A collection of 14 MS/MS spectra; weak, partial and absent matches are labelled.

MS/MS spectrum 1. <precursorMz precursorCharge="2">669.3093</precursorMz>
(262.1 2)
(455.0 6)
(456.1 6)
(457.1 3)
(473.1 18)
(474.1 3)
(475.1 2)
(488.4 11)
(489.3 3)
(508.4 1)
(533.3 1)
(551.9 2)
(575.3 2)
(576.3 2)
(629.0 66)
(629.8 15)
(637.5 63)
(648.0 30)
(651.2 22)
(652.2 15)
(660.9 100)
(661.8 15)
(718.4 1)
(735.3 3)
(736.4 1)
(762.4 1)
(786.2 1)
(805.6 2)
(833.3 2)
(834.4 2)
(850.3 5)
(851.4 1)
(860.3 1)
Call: (+43.01)-RM(+15.99)GESDDSILR [less likely]
Interpreted peaks: 488.4 = y4+, 805.6 = y7+, 735.3 = b6+, 850.3 = b7+, 833.3 = b7-NH3+, 489.3 = y4+ 13C, 736.4 = b6+ 13C, 851.4 = b7+ 13C

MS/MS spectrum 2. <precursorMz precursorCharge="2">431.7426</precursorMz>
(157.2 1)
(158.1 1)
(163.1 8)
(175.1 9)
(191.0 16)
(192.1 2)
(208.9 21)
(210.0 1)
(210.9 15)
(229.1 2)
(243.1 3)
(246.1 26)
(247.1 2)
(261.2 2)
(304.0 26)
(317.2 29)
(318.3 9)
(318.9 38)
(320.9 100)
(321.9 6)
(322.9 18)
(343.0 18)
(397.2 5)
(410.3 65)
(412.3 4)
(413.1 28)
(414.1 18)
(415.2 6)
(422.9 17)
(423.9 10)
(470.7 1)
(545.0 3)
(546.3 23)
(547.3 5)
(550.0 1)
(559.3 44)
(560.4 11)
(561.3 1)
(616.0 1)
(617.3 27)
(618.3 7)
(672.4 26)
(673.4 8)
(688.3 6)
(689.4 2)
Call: (+43.01)-FIEIAAR [highly likely]
PTMs: carbamylation on the N-terminus
Chemical formula: C39H63N11O11
Interpreted peaks: 175.1 = y1+, 246.1 = y2+, 317.2 = y3+, 559.3 = y5+, 672.4 = y6+, 191.0 = b1+, 304.0 = b2+, 546.3 = b4+, 617.3 = b5+, 688.3 = b6+, 229.1 = y2-NH3+, 412.3 = y4-H2O+, 163.1 = a1+, 422.9 = parent-H2O++, 547.3 = b4+ 13C, 560.4 = y5+ 13C, 618.3 = b5+ 13C, 673.4 = y6+ 13C, 689.4 = b6+ 13C

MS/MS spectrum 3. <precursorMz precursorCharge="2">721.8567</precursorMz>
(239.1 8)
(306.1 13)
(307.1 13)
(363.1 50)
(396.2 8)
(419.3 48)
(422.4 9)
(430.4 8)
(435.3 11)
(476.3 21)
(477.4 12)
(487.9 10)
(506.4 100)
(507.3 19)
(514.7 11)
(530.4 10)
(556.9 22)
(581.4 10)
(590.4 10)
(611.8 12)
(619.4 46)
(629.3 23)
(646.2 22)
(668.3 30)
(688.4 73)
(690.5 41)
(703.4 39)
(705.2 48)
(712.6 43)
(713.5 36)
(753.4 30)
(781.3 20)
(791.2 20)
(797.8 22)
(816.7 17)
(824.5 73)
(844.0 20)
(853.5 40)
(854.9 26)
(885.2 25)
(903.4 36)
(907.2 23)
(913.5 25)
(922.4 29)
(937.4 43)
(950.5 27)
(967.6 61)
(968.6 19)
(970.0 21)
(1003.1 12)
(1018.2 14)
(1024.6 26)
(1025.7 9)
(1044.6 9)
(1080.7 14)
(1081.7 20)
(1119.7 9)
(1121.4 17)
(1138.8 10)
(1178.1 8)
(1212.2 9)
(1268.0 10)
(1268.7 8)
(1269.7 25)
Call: (+43.01)-GDFLNYALSLMR [highly likely]
PTMs: carbamylation on the N-terminus
Chemical formula: C64H99N17O19S
Interpreted peaks: 419.3 = y3+, 506.4 = y4+, 619.4 = y5+, 690.5 = y6+, 853.5 = y7+, 967.6 = y8+, 1080.7 = y9+, 363.1 = b3+, 476.3 = b4+, 590.4 = b5+, 753.4 = b6+, 824.5 = b7+, 937.4 = b8+, 1024.6 = b9+, 1268.7 = b11+, 950.5 = y8-NH3+, 1119.7 = b10-H2O+, 712.6 = parent-H2O++, 507.3 = y4+ 13C, 968.6 = y8+ 13C, 1025.7 = b9+ 13C

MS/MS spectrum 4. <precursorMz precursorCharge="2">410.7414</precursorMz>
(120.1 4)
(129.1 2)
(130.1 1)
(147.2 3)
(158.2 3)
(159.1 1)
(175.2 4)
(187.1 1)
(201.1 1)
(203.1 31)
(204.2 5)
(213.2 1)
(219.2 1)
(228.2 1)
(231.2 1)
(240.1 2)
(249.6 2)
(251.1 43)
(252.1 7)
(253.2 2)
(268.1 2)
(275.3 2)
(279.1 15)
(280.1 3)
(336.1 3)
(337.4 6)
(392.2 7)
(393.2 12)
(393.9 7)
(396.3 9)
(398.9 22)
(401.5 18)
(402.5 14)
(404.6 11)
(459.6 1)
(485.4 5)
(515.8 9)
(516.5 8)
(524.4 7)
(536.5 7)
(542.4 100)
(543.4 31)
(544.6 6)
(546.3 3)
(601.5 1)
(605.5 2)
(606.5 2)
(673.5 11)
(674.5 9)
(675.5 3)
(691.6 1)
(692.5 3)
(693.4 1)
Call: FMGPLKK [almost certain]
PTMs: none
Chemical formula: C39H65N9O8S
Interpreted peaks: 147.2 = y1+, 275.3 = y2+, 485.4 = y4+, 542.4 = y5+, 673.5 = y6+, 337.4 = y6++, 279.1 = b2+, 336.1 = b3+, 546.3 = b5+, 674.5 = b6+, 129.1 = y1-H2O+, 524.4 = y5-H2O+, 251.1 = a2+, 543.4 = y5+ 13C, 675.5 = b6+ 13C

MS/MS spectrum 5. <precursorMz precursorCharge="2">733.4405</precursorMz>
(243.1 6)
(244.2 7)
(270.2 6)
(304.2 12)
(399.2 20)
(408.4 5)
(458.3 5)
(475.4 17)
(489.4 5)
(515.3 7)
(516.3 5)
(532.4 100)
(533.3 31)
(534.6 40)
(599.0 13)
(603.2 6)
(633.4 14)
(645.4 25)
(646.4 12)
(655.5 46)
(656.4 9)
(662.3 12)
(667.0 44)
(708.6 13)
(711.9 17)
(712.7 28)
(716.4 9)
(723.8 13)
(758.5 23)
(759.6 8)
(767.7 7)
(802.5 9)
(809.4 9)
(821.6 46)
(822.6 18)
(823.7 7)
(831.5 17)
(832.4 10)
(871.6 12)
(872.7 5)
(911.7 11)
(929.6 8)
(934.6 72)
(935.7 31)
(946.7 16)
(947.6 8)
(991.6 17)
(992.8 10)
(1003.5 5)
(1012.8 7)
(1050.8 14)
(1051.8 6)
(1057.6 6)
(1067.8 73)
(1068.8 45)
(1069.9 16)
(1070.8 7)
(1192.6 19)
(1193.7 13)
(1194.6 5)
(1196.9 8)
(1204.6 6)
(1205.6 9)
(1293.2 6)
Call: HLLRSGLITRSGR [about even]
Interpreted peaks: 475.4 = y4+, 802.5 = y7+, 946.7 = y9+, 991.6 = b9+, 458.3 = y4-NH3+, 929.6 = y9-NH3+, 947.6 = y9+ 13C, 992.8 = b9+ 13C

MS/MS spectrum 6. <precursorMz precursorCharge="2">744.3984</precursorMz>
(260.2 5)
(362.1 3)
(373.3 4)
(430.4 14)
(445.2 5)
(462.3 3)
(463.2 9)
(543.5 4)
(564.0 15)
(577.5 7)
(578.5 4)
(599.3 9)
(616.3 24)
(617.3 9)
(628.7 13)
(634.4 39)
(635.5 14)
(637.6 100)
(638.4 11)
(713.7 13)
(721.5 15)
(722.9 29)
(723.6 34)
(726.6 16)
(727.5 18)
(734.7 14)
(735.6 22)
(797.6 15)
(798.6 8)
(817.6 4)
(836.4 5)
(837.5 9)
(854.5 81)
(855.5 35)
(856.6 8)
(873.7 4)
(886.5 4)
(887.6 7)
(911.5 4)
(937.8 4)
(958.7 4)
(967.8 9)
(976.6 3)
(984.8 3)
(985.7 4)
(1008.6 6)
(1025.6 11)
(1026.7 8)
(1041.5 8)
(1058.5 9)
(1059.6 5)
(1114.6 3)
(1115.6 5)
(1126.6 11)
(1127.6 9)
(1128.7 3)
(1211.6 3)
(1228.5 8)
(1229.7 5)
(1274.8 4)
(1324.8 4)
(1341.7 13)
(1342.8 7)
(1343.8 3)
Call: DVFTK(+43.01)GYGFGLIK [highly likely]
PTMs: carbamylation on K5
Chemical formula: C71H106N16O19
Interpreted peaks: 260.2 = y2+, 373.3 = y3+, 430.4 = y4+, 577.5 = y5+, 634.4 = y6+, 797.6 = y7+, 854.5 = y8+, 1025.6 = y9+, 1126.6 = y10+, 564.0 = y10++, 637.6 = y11++, 362.1 = b3+, 463.2 = b4+, 911.5 = b8+, 1058.5 = b9+, 1115.6 = b10+, 1228.5 = b11+, 1341.7 = b12+, 1008.6 = y9-NH3+, 445.2 = b4-H2O+, 616.3 = b5-H2O+, 836.4 = b7-H2O+, 1041.5 = b9-NH3+, 1211.6 = b11-NH3+, 1324.8 = b12-NH3+, 837.5 = y8-NH3+ or b7-NH3+, 735.6 = parent-H2O++, 578.5 = y5+ 13C, 635.5 = y6+ 13C, 798.6 = y7+ 13C, 855.5 = y8+ 13C, 1026.7 = y9+ 13C, 1059.6 = b9+ 13C, 1127.6 = y10+ 13C, 1229.7 = b11+ 13C, 1342.8 = b12+ 13C

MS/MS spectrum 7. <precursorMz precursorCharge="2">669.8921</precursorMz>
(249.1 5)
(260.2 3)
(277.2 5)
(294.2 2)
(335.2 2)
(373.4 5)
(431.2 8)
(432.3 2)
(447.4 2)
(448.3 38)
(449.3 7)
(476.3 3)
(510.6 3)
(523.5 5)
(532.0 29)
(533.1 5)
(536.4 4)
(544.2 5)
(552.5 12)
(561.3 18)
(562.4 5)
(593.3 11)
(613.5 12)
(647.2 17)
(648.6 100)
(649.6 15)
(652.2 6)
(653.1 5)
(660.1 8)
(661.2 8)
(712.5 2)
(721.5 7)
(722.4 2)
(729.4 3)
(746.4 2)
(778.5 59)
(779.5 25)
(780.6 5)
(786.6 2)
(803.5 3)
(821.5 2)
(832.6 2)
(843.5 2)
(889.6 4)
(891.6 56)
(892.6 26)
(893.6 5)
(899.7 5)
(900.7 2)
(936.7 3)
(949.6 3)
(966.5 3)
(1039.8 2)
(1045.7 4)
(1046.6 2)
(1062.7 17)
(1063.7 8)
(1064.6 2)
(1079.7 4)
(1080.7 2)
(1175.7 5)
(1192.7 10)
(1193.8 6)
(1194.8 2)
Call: IYK(+43.01)IGQGYLIK [highly likely]
PTMs: carbamylation on K3
Chemical formula: C64H103N15O16
Interpreted peaks: 373.4 = y3+, 536.4 = y4+, 593.3 = y5+, 721.5 = y6+, 778.5 = y7+, 891.6 = y8+, 1062.7 = y9+, 532.0 = y9++, 613.5 = y10++, 277.2 = b2+, 448.3 = b3+, 561.3 = b4+, 746.4 = b6+, 803.5 = b7+, 966.5 = b8+, 1079.7 = b9+, 1192.7 = b10+, 1045.7 = y9-NH3+, 431.2 = b3-NH3+, 729.4 = b6-NH3+, 949.6 = b8-NH3+, 1175.7 = b10-NH3+, 249.1 = a2+, 432.3 = b3-NH3+ 13C, 449.3 = b3+ 13C, 562.4 = b4+ 13C, 722.4 = y6+ 13C, 779.5 = y7+ 13C, 892.6 = y8+ 13C, 1046.6 = y9-NH3+ 13C, 1063.7 = y9+ 13C, 1080.7 = b9+ 13C, 1193.8 = b10+ 13C

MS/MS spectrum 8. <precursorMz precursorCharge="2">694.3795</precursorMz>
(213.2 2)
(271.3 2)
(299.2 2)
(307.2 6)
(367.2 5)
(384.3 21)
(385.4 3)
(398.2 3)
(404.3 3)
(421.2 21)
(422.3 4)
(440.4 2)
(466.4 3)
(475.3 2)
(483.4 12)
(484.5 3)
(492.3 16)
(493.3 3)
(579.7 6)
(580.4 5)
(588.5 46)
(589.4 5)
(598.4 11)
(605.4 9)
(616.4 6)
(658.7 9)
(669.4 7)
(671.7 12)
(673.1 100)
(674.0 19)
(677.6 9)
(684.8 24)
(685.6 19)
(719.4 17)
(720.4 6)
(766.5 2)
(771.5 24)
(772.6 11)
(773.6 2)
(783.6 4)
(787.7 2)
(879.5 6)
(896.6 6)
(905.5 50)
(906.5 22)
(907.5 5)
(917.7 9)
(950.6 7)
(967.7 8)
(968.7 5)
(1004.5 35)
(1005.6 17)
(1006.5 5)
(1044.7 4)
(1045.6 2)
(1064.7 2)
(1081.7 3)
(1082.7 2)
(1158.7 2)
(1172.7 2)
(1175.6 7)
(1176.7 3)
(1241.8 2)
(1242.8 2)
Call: LVK(+43.01)VWNLANC(+57.02)K [highly likely]
PTMs: carbamylation on K3 and carbamidomethylation on C10
Chemical formula: C62H102N18O16S
Interpreted peaks: 307.2 = y2+, 421.2 = y3+, 492.3 = y4+, 605.4 = y5+, 719.4 = y6+, 905.5 = y7+, 1004.5 = y8+, 1175.6 = y9+, 588.5 = y9++, 213.2 = b2+, 384.3 = b3+, 483.4 = b4+, 669.4 = b5+, 783.6 = b6+, 896.6 = b7+, 967.7 = b8+, 1081.7 = b9+, 1241.8 = b10+, 404.3 = y3-NH3+, 367.2 = b3-NH3+, 466.4 = b4-NH3+, 766.5 = b6-NH3+, 879.5 = b7-NH3+, 950.6 = b8-NH3+, 385.4 = b3+ 13C, 422.3 = y3+ 13C, 484.5 = b4+ 13C, 493.3 = y4+ 13C, 720.4 = y6+ 13C, 906.5 = y7+ 13C, 968.7 = b8+ 13C, 1005.6 = y8+ 13C, 1082.7 = b9+ 13C, 1176.7 = y9+ 13C, 1242.8 = b10+ 13C

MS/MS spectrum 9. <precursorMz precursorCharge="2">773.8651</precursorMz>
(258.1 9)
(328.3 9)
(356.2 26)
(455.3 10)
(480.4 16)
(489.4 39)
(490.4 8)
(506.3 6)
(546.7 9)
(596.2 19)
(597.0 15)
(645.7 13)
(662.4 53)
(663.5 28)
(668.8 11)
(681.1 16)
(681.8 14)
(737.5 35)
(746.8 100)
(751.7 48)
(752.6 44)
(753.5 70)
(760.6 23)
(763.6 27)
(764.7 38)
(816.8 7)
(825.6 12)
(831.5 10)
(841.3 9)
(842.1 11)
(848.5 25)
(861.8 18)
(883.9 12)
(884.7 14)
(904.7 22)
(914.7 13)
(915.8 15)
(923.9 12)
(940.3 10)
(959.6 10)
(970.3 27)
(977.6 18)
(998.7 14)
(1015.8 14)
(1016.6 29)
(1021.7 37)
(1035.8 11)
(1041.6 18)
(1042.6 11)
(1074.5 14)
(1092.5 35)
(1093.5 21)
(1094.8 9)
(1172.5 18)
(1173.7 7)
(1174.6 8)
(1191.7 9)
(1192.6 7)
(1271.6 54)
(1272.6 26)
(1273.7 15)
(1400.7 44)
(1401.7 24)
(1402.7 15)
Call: C(+39.99)LVVDEADRMVEK [more likely than not]
Interpreted peaks: 506.3 = y4+, 662.4 = y5+, 848.5 = y7+, 977.6 = y8+, 489.4 = y8++, 1092.5 = y9+, 546.7 = y9++, 1191.7 = y10+, 596.2 = y10++, 356.2 = b3+, 455.3 = b4+, 1041.6 = b9+, 1172.5 = b10+, 1271.6 = b11+, 1400.7 = b12+, 1174.6 = y10-NH3+, 328.3 = a3+, 764.7 = parent-H2O++, 663.5 = y5+ 13C, 1042.6 = b9+ 13C, 1093.5 = y9+ 13C, 1192.6 = y10+ 13C, 1401.7 = b12+ 13C

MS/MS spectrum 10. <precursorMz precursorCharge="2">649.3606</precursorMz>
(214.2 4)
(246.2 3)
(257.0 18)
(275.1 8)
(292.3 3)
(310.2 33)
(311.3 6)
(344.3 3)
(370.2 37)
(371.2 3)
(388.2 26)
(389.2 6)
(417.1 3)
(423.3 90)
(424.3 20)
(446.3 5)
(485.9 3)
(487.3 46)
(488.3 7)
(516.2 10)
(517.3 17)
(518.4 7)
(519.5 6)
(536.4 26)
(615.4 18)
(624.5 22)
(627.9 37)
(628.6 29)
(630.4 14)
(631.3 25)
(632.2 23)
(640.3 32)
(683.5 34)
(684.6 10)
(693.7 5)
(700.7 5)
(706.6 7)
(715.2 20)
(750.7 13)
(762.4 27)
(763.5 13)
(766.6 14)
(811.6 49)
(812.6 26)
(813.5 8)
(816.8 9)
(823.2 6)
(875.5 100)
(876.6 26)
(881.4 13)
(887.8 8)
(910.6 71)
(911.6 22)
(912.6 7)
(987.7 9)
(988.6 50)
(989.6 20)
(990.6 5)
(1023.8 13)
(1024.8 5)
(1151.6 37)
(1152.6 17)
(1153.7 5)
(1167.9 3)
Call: (+43.01)-SGSLVQFLLYK [highly likely]
PTMs: carbamylation on the N-terminus
Chemical formula: C61H96N14O17
Interpreted peaks: 310.2 = y2+, 423.3 = y3+, 536.4 = y4+, 683.5 = y5+, 811.6 = y6+, 910.6 = y7+, 275.1 = b3+, 388.2 = b4+, 487.3 = b5+, 615.4 = b6+, 762.4 = b7+, 875.5 = b8+, 988.6 = b9+, 1151.6 = b10+, 292.3 = y2-H2O+, 257.0 = b3-H2O+, 370.2 = b4-H2O+, 640.3 = parent-H2O++, 389.2 = b4+ 13C, 424.3 = y3+ 13C, 488.3 = b5+ 13C, 684.6 = y5+ 13C, 763.5 = b7+ 13C, 812.6 = y6+ 13C, 876.6 = b8+ 13C, 911.6 = y7+ 13C, 989.6 = b9+ 13C, 1152.6 = b10+ 13C

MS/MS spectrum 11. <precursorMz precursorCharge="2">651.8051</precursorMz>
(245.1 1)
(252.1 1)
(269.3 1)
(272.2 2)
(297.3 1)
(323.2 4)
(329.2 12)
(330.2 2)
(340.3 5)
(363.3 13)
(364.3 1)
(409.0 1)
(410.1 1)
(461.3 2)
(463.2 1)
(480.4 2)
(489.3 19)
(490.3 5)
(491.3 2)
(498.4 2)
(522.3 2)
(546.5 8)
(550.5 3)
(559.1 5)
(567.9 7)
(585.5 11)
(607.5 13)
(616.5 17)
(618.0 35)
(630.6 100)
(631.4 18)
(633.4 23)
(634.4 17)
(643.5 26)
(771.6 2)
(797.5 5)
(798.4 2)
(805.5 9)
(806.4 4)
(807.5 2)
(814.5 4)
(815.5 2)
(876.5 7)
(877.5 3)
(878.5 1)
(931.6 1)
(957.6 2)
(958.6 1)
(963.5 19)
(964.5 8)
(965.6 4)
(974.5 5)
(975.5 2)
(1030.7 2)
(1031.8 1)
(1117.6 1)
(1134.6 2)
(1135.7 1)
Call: not identified

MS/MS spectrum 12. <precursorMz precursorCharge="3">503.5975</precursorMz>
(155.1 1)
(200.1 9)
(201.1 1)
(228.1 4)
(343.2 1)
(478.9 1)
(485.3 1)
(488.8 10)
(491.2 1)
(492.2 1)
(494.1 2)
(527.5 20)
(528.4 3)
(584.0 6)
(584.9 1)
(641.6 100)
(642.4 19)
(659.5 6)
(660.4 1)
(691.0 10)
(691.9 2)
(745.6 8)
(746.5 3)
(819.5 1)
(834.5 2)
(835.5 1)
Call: (+57.02)-AVDIPHMDIEALK [highly likely]
PTMs: carbamidomethylation on the N-terminus
Chemical formula: C66H109N17O21S
Interpreted peaks: 819.5 = y7+, 527.5 = y9++, 584.0 = y10++, 641.6 = y11++, 691.0 = y12++, 228.1 = b2+, 200.1 = a2+

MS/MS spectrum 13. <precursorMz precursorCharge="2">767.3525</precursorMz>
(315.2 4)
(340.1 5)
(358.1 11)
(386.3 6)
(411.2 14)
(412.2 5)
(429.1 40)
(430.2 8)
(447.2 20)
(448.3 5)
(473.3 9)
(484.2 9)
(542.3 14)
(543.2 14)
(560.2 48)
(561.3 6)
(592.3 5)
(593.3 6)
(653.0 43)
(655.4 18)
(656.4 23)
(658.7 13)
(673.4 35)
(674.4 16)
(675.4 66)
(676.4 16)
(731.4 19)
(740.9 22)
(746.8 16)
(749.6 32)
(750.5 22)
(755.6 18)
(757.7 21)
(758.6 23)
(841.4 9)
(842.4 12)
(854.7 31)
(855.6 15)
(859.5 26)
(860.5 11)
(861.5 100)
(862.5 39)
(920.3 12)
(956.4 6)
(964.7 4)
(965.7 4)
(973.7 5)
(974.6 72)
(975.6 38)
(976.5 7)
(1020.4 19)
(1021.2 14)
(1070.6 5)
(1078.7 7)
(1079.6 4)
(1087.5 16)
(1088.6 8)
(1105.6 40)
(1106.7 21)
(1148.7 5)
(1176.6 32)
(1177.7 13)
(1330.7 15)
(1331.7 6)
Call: D(+57.02)GQAMLWDLNEGK [less likely]; or (+57.02)-DGQAMLWDLNEGK [less likely]
The site of the modification is ambiguous.
Interpreted peaks (best match): 447.2 = y4+, 675.4 = y6+, 861.5 = y7+, 974.6 = y8+, 1105.6 = y9+, 1176.6 = y10+, 653.0 = y11++, 358.1 = b3+, 429.1 = b4+, 560.2 = b5+, 673.4 = b6+, 859.5 = b7+, 1087.5 = b9+, 1330.7 = b11+, 315.2 = y3-H2O+, 340.1 = b3-H2O+, 411.2 = b4-H2O+, 542.3 = b5-H2O+, 655.4 = b6-H2O+, 656.4 = b6-NH3+, 841.4 = b7-H2O+, 842.4 = b7-NH3+, 1070.6 = b9-NH3+, 758.6 = parent-H2O++, 448.3 = y4+ 13C, 561.3 = b5+ 13C, 674.4 = b6+ 13C, 676.4 = y6+ 13C, 860.5 = b7+ 13C, 862.5 = y7+ 13C, 975.6 = y8+ 13C, 1106.7 = y9+ 13C, 1177.7 = y10+ 13C, 1331.7 = b11+ 13C

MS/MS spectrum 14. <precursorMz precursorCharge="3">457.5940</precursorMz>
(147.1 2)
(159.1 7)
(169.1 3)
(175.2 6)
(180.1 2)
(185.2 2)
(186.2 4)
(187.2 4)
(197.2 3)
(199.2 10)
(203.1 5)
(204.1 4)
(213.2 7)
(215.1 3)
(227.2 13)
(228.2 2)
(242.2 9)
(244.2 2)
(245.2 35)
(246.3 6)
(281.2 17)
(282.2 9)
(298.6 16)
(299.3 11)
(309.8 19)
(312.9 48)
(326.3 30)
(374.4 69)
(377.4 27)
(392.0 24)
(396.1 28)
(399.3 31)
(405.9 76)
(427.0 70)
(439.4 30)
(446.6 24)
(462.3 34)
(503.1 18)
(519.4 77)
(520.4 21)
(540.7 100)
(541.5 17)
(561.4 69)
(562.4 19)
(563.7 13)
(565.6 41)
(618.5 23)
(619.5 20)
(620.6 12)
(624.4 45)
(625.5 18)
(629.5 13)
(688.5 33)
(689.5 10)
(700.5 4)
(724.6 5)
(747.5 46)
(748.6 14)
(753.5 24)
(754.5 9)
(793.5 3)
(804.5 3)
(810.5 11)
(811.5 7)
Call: (+57.02)-LKVPEWVDTVK [less likely]; or LK(+57.02)VPEWVDTVK [less likely]; or LKVPE(+57.02)WVDTVK [less likely]
The site of the modification is ambiguous.
Interpreted peaks (best match): 147.1 = y1+, 462.3 = y4+, 561.4 = y5+, 747.5 = y6+, 374.4 = y6++, 299.3 = b2+, 624.4 = b5+, 312.9 = b5++, 810.5 = b6+, 405.9 = b6++, 563.7 = b9++, 281.2 = y5++ or b2-H2O+, 159.1 = Imm-W, 562.4 = y5+ 13C, 625.5 = b5+ 13C, 748.6 = y6+ 13C, 811.5 = b6+ 13C

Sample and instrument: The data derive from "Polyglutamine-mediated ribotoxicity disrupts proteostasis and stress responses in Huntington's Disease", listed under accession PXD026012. Species listed for the study: Homo sapiens and Mus musculus. Polysome or detergent-resistant aggregate proteins precipitated with methanol-chloroform, reduced, alkylated and trypsin digested in urea. Peptides were separated by nanoLC on a C18 EASY-Spray column and analysed by data-dependent MS/MS on a Q Exactive Plus or Orbitrap Elite. Peptides were produced with trypsin as the protease. The fragment scans are low resolution (about ±0.5 m/z).